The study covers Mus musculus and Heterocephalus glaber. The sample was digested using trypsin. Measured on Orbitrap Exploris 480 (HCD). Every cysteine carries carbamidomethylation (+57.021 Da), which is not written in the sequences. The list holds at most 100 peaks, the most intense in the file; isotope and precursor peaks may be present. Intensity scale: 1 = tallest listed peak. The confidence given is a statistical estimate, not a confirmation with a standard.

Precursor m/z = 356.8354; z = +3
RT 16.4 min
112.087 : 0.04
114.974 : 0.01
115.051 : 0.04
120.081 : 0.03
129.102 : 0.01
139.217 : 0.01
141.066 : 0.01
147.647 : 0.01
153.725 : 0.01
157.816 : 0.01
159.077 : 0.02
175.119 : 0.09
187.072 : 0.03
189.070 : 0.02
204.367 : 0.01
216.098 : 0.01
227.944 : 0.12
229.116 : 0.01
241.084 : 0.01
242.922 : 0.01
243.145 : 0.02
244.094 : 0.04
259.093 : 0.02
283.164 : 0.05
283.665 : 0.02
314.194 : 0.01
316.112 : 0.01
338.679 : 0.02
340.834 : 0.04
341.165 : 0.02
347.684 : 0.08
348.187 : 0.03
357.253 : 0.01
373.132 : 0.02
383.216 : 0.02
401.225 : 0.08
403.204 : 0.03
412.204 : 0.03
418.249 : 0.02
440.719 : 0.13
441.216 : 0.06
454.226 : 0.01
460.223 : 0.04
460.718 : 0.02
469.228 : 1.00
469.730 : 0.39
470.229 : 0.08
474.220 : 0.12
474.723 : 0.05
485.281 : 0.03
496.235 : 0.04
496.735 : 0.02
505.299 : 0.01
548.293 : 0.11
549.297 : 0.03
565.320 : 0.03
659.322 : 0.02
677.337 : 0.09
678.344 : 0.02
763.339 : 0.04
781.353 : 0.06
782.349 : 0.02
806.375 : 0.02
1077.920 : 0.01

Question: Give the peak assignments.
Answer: 175.119 y(1), 418.249 y(3), 565.320 y(4), 283.164 y(4)(2+), 347.684 y(5)(2+), 412.204 y(6)(2+), 440.719 y(7)(2+), 469.228 y(8)(2+), 189.070 b(2), 314.194 y(2)-NH3, 401.225 y(3)-NH3, 548.293 y(4)-NH3, 677.337 y(5)-NH3, 338.679 y(5)-H2O(2+), 806.375 y(6)-NH3, 403.204 y(6)-H2O(2+), 460.223 y(8)-H2O(2+), 460.718 y(8)-NH3(2+), 115.051 int(GG), 159.077 int(GE-CO), 187.072 int(GE), 241.084 int(EE-H2O), 244.094 int(GGE), 259.093 int(EE), 316.112 int(GEE), 373.132 int(GGEE), 112.087 imm R-NH3, 120.081 imm F, 283.665 y(4)(2+) 13C, 348.187 y(5)(2+) 13C, 469.730 y(8)(2+) 13C, 470.229 y(8)(2+) 13C2, 549.297 y(4)-NH3 13C, 678.344 y(5)-NH3 13C

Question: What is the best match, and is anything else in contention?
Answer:
  MGGEEFSRR (0.99)

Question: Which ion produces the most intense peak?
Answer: That's y(8)(2+) at m/z 469.228, in other words the last 8 residues (GGEEFSRR), charge 2+.

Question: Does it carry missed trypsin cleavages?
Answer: 1, C-terminal to R8.